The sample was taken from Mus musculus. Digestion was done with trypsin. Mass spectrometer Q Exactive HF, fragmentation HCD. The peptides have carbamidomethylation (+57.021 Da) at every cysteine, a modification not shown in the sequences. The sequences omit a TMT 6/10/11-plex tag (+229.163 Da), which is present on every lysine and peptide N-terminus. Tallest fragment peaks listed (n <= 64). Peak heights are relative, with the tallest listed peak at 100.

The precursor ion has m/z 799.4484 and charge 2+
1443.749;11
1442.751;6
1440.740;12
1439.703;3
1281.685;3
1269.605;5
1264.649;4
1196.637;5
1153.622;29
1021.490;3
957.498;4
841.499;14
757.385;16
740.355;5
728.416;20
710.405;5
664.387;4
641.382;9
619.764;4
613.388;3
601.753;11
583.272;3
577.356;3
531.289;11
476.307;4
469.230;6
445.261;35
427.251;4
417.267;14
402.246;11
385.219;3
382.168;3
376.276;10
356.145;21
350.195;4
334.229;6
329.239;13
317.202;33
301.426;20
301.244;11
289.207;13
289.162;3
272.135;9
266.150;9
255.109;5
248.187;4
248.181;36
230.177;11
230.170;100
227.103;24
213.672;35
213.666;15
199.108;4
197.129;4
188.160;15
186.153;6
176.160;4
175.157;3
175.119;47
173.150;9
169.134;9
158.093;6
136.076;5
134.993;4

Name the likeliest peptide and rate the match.
SQPVSLPEELNR
Est. probability: 90%

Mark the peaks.
158.093: y1-17, 175.119: y1, 230.170: intact tag, 272.135: y2-17, 289.162: y2, 289.207: a1, 317.202: b1, 356.145: int PEE, 385.219: y3-17, 402.246: y3, 417.267: a2, 427.251: b2-18, 445.261: b2, 469.230: int LPEE, 531.289: y4, 583.272: int PEELN, 613.388: a4, 641.382: b4, 710.405: b5-18, 728.416: b5, 740.355: y6-17, 757.385: y6, 841.499: b6, 957.498: y8, 1153.622: y10, 1196.637: b9, 1264.649: y11-17, 1281.685: y11

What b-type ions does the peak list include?
b1, b2, b4, b5, b6 and b9.

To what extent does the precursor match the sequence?
The m/z calculates to 799.4410, so the error is +9.3 ppm.

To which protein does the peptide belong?
RNA polymerase-associated protein RTF1 homolog (Rtf1, A2AQ19), residues 355 to 366.